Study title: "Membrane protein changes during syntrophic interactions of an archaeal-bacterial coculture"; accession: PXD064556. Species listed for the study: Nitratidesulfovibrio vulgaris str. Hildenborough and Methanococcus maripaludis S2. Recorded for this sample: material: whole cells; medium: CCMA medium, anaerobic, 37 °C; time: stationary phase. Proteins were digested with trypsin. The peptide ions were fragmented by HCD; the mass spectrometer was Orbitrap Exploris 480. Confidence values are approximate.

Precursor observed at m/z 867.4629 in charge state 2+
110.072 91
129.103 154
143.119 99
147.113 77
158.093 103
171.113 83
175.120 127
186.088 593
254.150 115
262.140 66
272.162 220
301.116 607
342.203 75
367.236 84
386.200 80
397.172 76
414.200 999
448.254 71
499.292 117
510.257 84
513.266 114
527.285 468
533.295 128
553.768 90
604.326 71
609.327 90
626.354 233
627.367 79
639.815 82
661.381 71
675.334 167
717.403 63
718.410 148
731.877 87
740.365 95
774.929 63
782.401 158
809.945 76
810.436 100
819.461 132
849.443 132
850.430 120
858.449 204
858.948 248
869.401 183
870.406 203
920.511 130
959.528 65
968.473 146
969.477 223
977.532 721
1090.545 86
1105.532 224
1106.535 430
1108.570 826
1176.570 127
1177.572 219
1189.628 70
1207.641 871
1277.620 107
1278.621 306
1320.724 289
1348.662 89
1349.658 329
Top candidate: NADLIVMGTTGKTGLDK 0.99
Elemental formula: C73H128N20O26S | Calculated monoisotopic mass: 1732.9029 Da | Intensity explained: 62% | Bonds covered: 13 of 16 | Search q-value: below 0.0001 | Measured neutral mass: 1732.911 Da | Stretches of unproven order: G11-K12, T13-L15
Annotation: y1-H2O (129.103) | y1 (147.113) | a2 (158.093) | b2 (186.088) | y2 (262.140) | b3 (301.116) | int DLI (342.203) | b4-NH3 (397.172) | b4 (414.200) | a5 (499.292) | b5-NH3 (510.257) | b5 (527.285) | y5 (533.295) | y12 2+ (604.326) | b6-NH3 (609.327) | b6 (626.354) | y14 2+ (717.403) | y7 (718.410) | b7-NH3 (740.365) | y15 2+ (774.929) | y16 2+ (810.436) | y8 (819.461) | p-H2O 2+ (858.449) | p-NH3 2+ (858.948) | y9 (920.511) | y10-H2O (959.528) | y10 (977.532) | y11 (1108.570) | y12-H2O (1189.628) | y12 (1207.641) | y13 (1320.724)
Likely interfering peptide: GITIATAHVEYETATR [z=2] - b2 (171.113) | y1 (175.120) | b3 (272.162) | y4 (448.254) | y7 (869.401) | y8 (968.473) | y9 (1105.532) | y10 (1176.570) | y11 (1277.620) | y12 (1348.662)